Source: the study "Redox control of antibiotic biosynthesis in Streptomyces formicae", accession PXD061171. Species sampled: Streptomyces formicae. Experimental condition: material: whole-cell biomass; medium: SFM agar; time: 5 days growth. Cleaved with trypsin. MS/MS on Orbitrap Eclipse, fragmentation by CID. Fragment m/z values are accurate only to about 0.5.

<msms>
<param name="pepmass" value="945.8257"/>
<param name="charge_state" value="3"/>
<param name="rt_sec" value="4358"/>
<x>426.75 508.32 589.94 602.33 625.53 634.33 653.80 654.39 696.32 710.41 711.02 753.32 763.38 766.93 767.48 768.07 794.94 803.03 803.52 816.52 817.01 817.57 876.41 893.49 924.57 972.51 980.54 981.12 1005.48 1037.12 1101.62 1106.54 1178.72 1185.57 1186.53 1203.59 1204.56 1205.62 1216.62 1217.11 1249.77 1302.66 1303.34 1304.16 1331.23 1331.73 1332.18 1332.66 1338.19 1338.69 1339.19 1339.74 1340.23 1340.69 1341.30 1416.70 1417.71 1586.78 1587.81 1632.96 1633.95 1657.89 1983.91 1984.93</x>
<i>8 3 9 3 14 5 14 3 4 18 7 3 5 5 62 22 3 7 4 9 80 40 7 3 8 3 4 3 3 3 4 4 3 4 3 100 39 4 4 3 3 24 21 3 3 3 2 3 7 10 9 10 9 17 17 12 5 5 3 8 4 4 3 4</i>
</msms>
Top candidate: (+304.21)-K(+304.21)DYYAGLNVPTEIETEGDGR
Reliability: near certain, 99%
Other candidates: -
Modifications: a TMTpro tag on the N-terminus and a TMTpro tag on K1
Error: -1.1 ppm
Intensity explained: 66%
Neutral mass: 2834.455 Da
Peptide ends: one end was not made by the enzyme
Explained peaks:
b2++: 426.75
b3++: 508.32
b4++: 589.94
y11++: 602.33
b5++: 625.53
y6+: 634.33
b6++: 653.80
b7++: 710.41
y7+: 763.38
b8++: 767.48
b9++: 817.01
y8+: 876.41
b12++: 980.54
y9+: 1005.48
b13++: 1037.12
b14++: 1101.62
y10+: 1106.54
b4+: 1178.72
y11-H2O+: 1185.57
y11-H2O+ isotope: 1186.53
y11+: 1203.59
y11+ isotope: 1204.56
b16++: 1216.62
b5+: 1249.77
y12+ or b18++: 1302.66
b19++: 1331.23
y13+: 1416.70
y13+ isotope: 1417.71
y15+: 1586.78
y15+ isotope: 1587.81
b9+: 1632.96
b9+ isotope: 1633.95
y16+: 1657.89
y18+: 1983.91
y18+ isotope: 1984.93